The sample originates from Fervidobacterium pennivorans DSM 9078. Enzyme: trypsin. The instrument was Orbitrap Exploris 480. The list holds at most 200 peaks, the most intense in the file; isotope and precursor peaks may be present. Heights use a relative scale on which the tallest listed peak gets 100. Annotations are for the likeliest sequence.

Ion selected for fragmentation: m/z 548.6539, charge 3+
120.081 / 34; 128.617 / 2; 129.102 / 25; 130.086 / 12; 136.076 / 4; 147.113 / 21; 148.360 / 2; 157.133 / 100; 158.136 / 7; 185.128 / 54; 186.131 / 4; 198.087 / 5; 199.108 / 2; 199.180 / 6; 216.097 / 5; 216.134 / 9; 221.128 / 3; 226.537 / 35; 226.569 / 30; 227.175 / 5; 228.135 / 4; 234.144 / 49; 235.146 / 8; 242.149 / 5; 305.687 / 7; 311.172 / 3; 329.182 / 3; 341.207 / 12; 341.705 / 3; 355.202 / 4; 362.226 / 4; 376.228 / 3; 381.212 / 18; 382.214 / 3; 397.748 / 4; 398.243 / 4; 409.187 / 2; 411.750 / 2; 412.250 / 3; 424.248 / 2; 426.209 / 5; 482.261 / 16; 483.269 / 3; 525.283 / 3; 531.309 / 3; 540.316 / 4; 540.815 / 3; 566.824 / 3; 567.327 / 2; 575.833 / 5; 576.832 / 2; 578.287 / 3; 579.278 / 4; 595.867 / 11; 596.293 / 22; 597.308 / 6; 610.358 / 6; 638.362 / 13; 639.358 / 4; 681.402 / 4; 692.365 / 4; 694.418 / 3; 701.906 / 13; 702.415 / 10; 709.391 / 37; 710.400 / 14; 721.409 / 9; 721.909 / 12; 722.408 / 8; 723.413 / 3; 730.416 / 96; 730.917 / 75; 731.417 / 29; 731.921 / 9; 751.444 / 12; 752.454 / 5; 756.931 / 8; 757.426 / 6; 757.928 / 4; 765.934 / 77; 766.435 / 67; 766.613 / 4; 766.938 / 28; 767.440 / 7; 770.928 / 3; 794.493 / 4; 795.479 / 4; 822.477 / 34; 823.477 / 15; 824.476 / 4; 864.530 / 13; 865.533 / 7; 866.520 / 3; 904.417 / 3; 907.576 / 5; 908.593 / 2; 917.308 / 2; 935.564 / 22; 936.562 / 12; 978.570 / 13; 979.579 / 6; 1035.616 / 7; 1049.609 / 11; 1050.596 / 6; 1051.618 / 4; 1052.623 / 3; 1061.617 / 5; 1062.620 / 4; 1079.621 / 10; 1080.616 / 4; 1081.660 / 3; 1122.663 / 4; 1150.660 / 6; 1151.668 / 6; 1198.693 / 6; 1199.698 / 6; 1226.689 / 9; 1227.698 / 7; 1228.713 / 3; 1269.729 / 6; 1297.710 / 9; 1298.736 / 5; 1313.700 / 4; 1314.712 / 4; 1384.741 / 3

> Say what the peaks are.
120.081: imm. F
129.102: y(1)-H2O
130.086: y(1)-NH3
147.113: y(1)
157.133: a(2)
158.136: a(2) isotope
185.128: b(2)
186.131: b(2) isotope
198.087: int(NT-H2O)
199.180: int(IL-CO)
216.097: int(NT)
216.134: y(2)-H2O
227.175: int(IL)
228.135: int(LN)
234.144: y(2)
235.146: y(2) isotope
242.149: b(3)
311.172: int(LNT-H2O)
329.182: int(LNT)
355.202: b(7)^2+
381.212: y(3)
382.214: y(3) isotope
426.209: int(GPDR)
482.261: y(4)
483.269: y(4) isotope
578.287: y(5)-H2O
579.278: y(5)-NH3
595.867: y(10)^2+
681.402: a(7)
692.365: b(7)-NH3
701.906: y(12)^2+
709.391: b(7)
710.400: b(7) isotope
721.409: y(13)-H2O^2+
721.909: y(13)-NH3^2+
722.408: y(13)-NH3^2+ isotope
730.416: y(13)^2+
730.917: y(13)^2+ isotope
731.417: y(13)^2+ 2nd isotope
731.921: y(13)^2+ 3rd isotope
756.931: y(14)-H2O^2+
765.934: y(14)^2+
766.435: y(14)^2+ isotope
766.938: y(14)^2+ 2nd isotope
767.440: y(14)^2+ 3rd isotope
822.477: b(8)
823.477: b(8) isotope
824.476: b(8) 2nd isotope
907.576: a(9)
935.564: b(9)
936.562: b(9) isotope

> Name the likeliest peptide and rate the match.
{"LAGPDRVILLNTFSK": "secure"}

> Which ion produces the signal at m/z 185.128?
m/z: 185.128 | Ion: b(2) | Description: the first 2 residues (LA), charge 1+

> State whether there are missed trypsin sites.
1 altogether: after R6.

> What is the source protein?
Transcriptional regulator with HTH domain and aminotransferase domain (Ferpe_0343, H9UAE1), residues 232 to 246.